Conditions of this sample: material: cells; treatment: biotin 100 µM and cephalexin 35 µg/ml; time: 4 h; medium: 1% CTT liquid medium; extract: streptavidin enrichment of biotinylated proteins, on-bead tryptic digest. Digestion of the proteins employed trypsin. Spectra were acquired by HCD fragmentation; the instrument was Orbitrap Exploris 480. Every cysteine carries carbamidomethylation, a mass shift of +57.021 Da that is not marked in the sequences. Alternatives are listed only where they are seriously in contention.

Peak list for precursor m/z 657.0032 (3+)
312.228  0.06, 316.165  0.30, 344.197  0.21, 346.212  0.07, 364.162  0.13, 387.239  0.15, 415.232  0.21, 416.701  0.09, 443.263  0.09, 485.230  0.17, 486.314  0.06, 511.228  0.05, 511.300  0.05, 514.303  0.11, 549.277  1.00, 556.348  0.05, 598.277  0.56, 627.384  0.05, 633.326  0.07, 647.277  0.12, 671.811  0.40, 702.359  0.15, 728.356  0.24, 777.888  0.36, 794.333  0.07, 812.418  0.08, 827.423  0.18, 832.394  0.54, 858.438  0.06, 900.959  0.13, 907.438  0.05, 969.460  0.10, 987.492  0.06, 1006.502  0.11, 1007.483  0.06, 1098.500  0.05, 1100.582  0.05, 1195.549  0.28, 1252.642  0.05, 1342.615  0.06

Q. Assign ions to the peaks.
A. [(549.277, "y5"), (832.394, "y8"), (416.701, "y8^2"), (969.460, "y9"), (485.230, "y9^2"), (1098.500, "y10"), (1195.549, "y11"), (598.277, "y11^2"), (1342.615, "y12"), (671.811, "y12^2"), (728.356, "y13^2"), (777.888, "y14^2"), (827.423, "y15^2"), (900.959, "y16^2"), (633.326, "y17^3"), (316.165, "b3"), (415.232, "b4"), (514.303, "b5"), (627.384, "b6"), (647.277, "y6-NH3"), (387.239, "a4"), (312.228, "internal VVI"), (344.197, "internal PFV"), (346.212, "internal FVV"), (364.162, "internal PEH"), (443.263, "internal PFVV"), (511.228, "internal FPEH"), (556.348, "internal PFVVI")]

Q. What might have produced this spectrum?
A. APFVVIFPEHPADPGGYR
Probability: 0.99